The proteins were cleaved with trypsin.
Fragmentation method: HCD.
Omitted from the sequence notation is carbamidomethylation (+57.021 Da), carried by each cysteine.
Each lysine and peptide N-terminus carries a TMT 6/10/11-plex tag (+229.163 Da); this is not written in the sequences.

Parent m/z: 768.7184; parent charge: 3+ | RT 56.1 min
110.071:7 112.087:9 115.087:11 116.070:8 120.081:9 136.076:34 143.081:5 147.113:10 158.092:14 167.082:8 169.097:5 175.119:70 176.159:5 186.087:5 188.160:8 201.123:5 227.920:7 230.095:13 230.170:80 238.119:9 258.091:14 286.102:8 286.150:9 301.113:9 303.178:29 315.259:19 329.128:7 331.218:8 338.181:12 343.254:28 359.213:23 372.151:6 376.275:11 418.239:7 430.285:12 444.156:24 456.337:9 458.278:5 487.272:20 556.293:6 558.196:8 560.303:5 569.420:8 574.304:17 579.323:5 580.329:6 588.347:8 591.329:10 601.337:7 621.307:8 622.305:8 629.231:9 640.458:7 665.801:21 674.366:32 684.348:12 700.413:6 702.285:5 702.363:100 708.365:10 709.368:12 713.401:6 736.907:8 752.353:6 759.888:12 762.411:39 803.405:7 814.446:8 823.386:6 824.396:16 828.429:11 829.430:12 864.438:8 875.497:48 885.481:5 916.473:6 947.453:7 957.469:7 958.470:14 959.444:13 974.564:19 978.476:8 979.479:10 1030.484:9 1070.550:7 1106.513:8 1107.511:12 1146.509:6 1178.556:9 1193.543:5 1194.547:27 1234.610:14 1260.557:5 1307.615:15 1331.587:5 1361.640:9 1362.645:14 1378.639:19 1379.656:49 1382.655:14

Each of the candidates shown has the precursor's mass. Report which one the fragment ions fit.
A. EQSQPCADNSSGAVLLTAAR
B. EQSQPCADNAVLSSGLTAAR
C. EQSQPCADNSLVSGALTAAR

B, sequence EQSQPCADNAVLSSGLTAAR. How many b and y ions does each candidate match? 9 for A, 13 for B and 9 for C.

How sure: confident, 99%
What each peak is:
m/z 702.363: b4
m/z 230.170: cleaved tag
m/z 175.119: y1
m/z 875.497: y9
m/z 762.411: y8
m/z 674.366: a4
m/z 444.156: int PCAD
m/z 359.213: b1
m/z 487.272: b2
m/z 974.564: y10
m/z 574.304: b3
m/z 158.092: y1-17
m/z 959.444: b6
m/z 684.348: b4-18
m/z 112.087: imm R-17
m/z 629.231: int PCADNA
m/z 1030.484: b7
m/z 301.113: int ADN
m/z 588.347: y6
m/z 558.196: int PCADN
m/z 331.218: a1
m/z 329.128: int PCA
m/z 418.239: y4
m/z 556.293: b3-18
m/z 580.329: y12^2+
m/z 372.151: int ADNA